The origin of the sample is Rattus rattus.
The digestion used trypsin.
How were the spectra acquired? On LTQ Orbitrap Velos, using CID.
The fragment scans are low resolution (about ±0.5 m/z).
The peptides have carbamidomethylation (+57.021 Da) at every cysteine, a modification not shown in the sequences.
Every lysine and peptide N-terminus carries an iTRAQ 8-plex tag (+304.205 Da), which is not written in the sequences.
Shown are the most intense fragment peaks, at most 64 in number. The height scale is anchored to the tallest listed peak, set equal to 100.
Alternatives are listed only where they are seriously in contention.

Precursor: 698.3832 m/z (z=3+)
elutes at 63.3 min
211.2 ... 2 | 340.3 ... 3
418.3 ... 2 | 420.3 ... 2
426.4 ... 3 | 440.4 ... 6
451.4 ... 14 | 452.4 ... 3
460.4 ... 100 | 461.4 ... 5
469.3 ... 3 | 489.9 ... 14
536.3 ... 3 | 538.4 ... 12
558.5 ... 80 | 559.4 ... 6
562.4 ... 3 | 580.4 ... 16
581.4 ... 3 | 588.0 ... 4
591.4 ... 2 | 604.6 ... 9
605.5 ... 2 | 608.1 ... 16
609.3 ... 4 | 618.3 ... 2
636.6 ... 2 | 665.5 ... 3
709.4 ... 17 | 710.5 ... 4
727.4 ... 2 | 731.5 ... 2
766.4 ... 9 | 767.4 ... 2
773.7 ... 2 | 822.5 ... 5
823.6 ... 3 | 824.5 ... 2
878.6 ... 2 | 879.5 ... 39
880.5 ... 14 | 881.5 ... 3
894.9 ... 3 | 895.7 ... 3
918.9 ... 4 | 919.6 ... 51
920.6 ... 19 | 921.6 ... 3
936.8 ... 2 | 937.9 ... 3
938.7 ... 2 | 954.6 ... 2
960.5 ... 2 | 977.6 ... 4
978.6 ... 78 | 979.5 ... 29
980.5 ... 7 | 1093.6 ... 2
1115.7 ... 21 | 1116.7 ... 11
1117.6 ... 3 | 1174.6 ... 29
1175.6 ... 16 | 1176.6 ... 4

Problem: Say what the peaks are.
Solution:
- 451.4: y_1 +K
- 580.4: y_2 +E
- 709.4: y_3 +E
- 919.6: y_5 +PL
- 460.4: y_5++
- 1115.7: y_7 +PV
- 558.5: y_7++
- 608.1: y_8++ +V
- 766.4: b_4
- 879.5: b_5 +I
- 978.6: b_6 +V
- 489.9: b_6++
- 538.4: b_7++ +P
- 1174.6: b_8 +V
- 588.0: b_8++
- 636.6: b_9++ +P
- 562.4: y_2-H2O
- 960.5: b_6-H2O
- 452.4: y_1 isotope
- 581.4: y_2 isotope
- 710.5: y_3 isotope
- 767.4: b_4 isotope
- 880.5: b_5 isotope
- 920.6: y_5 isotope
- 979.5: b_6 isotope
- 1116.7: y_7 isotope
- 1175.6: b_8 isotope

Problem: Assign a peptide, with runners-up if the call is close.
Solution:
1. ECDGIVPVPLEEK, almost certain, 99%

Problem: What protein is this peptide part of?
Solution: Small ribosomal subunit protein bS6m (Mrps6, F1M6D0, Rattus norvegicus), residues 148 to 160.

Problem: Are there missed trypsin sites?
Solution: Count: 0.